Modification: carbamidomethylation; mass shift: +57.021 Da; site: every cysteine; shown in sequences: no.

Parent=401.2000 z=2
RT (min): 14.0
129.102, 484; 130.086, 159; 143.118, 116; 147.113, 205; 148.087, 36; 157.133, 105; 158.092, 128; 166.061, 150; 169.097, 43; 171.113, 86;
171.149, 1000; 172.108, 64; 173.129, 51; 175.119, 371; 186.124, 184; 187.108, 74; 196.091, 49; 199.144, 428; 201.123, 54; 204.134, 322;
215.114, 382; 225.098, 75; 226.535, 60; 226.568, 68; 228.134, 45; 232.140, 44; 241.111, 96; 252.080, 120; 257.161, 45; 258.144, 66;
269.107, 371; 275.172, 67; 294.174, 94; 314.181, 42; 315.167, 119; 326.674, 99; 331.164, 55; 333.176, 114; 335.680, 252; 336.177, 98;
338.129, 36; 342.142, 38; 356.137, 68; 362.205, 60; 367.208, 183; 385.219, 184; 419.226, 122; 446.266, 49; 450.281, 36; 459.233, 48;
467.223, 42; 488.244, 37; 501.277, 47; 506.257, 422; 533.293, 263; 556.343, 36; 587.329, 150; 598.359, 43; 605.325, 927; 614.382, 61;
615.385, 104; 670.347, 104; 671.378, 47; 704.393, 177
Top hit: MHSIEGK
Match confidence: near certain
Close rivals: -
Modifications: none
Elemental formula: C33H56N10O11S
Error: +0.5 ppm
Taxon: Fervidobacterium pennivorans
Specificity: one end was not made by the enzyme
Residues whose order the peaks leave open: none
Assigned peaks:
- 129.102: y1-H2O
- 269.107: b2
- 204.134: y2
- 533.293: y5
- 335.680: y6++
- 147.113: y1
- 186.124: y2-H2O
- 130.086: y1-NH3
- 315.167: y3-H2O
- 333.176: y3
- 670.347: y6
- 326.674: y6-H2O++
- 241.111: a2
- 187.108: y2-NH3
- 356.137: b3
- 258.144: y5-H2O++
- 446.266: y4
- 467.223: int. HSIE
- 338.129: b3-H2O

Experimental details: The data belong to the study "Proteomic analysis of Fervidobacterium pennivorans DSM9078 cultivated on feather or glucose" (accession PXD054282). The sample is from Fervidobacterium pennivorans DSM 9078. Protein digestion was performed with trypsin. Acquisition was done on Orbitrap Exploris 480.